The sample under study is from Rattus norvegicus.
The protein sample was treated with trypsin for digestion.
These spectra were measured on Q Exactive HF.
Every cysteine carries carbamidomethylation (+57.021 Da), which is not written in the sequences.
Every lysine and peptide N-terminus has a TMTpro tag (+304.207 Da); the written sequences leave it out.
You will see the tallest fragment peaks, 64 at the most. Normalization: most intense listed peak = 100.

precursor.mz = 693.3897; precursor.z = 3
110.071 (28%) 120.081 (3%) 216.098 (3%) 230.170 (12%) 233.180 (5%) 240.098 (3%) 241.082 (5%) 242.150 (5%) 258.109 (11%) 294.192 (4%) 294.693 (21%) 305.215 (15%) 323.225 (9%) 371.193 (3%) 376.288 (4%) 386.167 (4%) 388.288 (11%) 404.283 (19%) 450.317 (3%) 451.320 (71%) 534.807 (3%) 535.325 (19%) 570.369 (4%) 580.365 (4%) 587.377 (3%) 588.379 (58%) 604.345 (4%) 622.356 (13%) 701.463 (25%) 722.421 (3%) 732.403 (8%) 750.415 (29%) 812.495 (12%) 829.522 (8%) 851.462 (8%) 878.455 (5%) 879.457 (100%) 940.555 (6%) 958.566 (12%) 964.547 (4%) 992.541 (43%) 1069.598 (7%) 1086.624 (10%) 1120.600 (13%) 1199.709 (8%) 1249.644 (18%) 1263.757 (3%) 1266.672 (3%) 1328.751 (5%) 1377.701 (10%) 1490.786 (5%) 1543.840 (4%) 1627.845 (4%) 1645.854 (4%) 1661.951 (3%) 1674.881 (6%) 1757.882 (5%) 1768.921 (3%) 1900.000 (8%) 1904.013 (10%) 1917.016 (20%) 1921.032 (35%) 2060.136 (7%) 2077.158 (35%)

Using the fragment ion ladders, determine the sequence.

The neutral mass calculated from the precursor m/z 693.3897 and charge 3+ is 2077.147 Da.

y ladder, read from the C-terminal end, beginning with water plus a proton (19.018):
y1 451.320: +432.302 = K(+304.21)
y2 588.379: +137.059 = H
y3 701.463: +113.084 = L/I
y4 829.522: +128.059 = Q
y5 958.566: +129.044 = E
y6 1086.624: +128.058 = Q
y7 1199.709: +113.085 = L/I
y8 1328.751: +129.042 = E
y10 1543.840: +215.089 = a gap that may be N + T, or Q + S (this step gives no order)
y11 1674.881: +131.041 = M
Delta mass, final y ion to intact peptide (MH+): 403.27 = V with the terminal +304.21

b series (read from the N-terminus; start 1.007, a proton):
b1 404.283: +403.276 = V with the terminal +304.21
b2 535.325: +131.042 = M
b3 622.356: +87.031 = S
b4 750.415: +128.059 = Q
b5 879.457: +129.042 = E
b6 992.541: +113.084 = L/I
b7 1120.600: +128.059 = Q
b8 1249.644: +129.044 = E
b9 1377.701: +128.057 = Q
b10 1490.786: +113.085 = L/I
b11 1627.845: +137.059 = H
The last b ion falls 432.30 short of MH+ minus water, which corresponds to K(+304.21)

The match is VMSQEIQEQLHK (calculated mass 2077.149 Da). The masses do not tell L from I, so that choice is not read from the ladders.

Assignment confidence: firm, 99%
Labelled peaks:
451.32 → y1
588.38 → y2
294.69 → y2^2
701.46 → y3
829.52 → y4
958.57 → y5
1086.62 → y6
1199.71 → y7
1328.75 → y8
1543.84 → y10
1674.88 → y11
404.28 → b1
535.33 → b2
622.36 → b3
750.42 → b4
879.46 → b5
992.54 → b6
1120.60 → b7
1249.64 → b8
1377.70 → b9
1490.79 → b10
1627.85 → b11
570.37 → y2-H2O
812.50 → y4-NH3
940.56 → y5-H2O
1069.60 → y6-NH3
534.81 → y6-H2O^2
604.35 → b3-H2O
732.40 → b4-H2O
376.29 → a1
722.42 → a4
851.46 → a5
964.55 → a6
216.10 → int. SQ
240.10 → int. QE-H2O
242.15 → int. IQ
258.11 → int. QE
371.19 → int. QEI
386.17 → int. QEQ
110.07 → Imm-H
305.22 → whole tag